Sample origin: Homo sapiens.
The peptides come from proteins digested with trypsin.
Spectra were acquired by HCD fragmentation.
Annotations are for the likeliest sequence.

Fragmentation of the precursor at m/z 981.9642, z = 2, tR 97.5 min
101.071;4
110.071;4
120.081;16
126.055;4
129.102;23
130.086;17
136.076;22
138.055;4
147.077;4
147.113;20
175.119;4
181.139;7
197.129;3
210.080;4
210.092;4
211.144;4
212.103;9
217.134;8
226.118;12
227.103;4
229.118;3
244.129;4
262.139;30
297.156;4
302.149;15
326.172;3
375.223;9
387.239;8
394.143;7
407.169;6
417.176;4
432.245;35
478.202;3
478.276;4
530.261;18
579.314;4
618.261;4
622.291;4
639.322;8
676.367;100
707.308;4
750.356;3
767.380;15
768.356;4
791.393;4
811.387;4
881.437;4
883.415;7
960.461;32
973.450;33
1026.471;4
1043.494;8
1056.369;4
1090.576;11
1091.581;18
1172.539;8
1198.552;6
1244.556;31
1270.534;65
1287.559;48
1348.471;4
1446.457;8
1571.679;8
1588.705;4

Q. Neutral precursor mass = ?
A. Neutral mass: 1961.914 Da; formula: (m/z − 1.00728) × 2.

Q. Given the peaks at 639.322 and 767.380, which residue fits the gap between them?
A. Delta = 128.058; match: glutamine (Q) (residue mass 128.059).

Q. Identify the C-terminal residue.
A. Lysine (K)

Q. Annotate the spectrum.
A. 676.367 (y6+); 1270.534 (b11-NH3+); 1287.559 (b11+); 432.245 (y4+); 973.450 (precursor-NH3++); 262.139 (y2+); 129.102 (y1-H2O+); 147.113 (y1+); 530.261 (PFGLD internal); 130.086 (y1-NH3+); 120.081 (F immonium); 767.380 (b7+); 302.149 (PFG internal); 375.223 (y3+); 1571.679 (b14-NH3+); 639.322 (b6+); 1172.539 (b10+); 1043.494 (b9+); 101.071 (Q immonium); 1588.705 (b14+); 579.314 (y5+); 244.129 (y2-H2O+); 417.176 (DPFG internal); 1026.471 (b9-NH3+); 791.393 (y7+); 622.291 (b6-NH3+); 229.118 (LD internal); 197.129 (PV internal); 750.356 (b7-NH3+)

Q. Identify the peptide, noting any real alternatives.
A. [+43.0058]-GREGPVQFEEDPFGLDK 0.99

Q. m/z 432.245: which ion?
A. Ion y4+ is the peak at m/z 432.245: the last 4 residues (GLDK), charge 1+.

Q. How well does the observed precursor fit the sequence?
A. The computed m/z is 981.9632; the error is therefore +1.0 ppm.